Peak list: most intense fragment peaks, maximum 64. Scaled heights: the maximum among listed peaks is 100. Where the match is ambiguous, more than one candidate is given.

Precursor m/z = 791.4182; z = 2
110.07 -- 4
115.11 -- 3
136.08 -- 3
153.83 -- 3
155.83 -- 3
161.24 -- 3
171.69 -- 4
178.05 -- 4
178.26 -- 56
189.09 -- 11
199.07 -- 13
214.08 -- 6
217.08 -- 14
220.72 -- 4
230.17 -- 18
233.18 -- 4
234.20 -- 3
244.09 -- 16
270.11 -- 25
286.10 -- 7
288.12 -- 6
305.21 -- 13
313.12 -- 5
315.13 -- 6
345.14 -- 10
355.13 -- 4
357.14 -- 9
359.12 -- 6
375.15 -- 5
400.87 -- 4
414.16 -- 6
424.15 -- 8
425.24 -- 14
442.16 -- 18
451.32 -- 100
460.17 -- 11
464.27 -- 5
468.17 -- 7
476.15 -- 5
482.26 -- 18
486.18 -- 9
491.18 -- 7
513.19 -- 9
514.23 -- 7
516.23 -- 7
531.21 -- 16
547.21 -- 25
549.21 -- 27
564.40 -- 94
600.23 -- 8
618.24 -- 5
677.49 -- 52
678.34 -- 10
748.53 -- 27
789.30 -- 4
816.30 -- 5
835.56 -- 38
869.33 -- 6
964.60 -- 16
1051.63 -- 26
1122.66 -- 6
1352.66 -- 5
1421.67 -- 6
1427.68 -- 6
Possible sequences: {"DTAGDASESALLK(+304.21)": "very strong, 99%"}
Modified residues: a TMTpro tag on K13
Calculated monoisotopic mass: 1580.8218 Da
Backbone bonds with an ion: 11 of 12
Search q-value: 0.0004
Measured neutral mass: 1580.822 Da
Order not fixed by the main ion series: D1-T2
Matched peaks: {"189.09": "a2", "199.07": "b2-H2O", "217.08": "b2", "244.09": "AGD internal", "270.11": "b3-H2O", "288.12": "b3", "305.21": "intact tag", "315.13": "AGDA internal", "345.14": "b4", "375.15": "ASES internal", "442.16": "b5-H2O", "451.32": "y1", "460.17": "b5", "513.19": "b6-H2O", "531.21": "b6", "564.40": "y2", "600.23": "b7-H2O", "618.24": "b7", "677.49": "y3", "748.53": "y4", "816.30": "b9-H2O", "835.56": "y5", "964.60": "y6", "1051.63": "y7", "1122.66": "y8"}

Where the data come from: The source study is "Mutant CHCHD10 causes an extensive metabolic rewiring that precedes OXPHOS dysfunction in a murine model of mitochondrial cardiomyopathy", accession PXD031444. The sample comes from Mus musculus. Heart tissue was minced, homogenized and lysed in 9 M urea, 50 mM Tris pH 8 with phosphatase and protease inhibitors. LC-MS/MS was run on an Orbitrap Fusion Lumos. Recorded for this sample: material: heart. The protease here was trypsin. Fragment spectra were generated by HCD and measured on Orbitrap Fusion Lumos.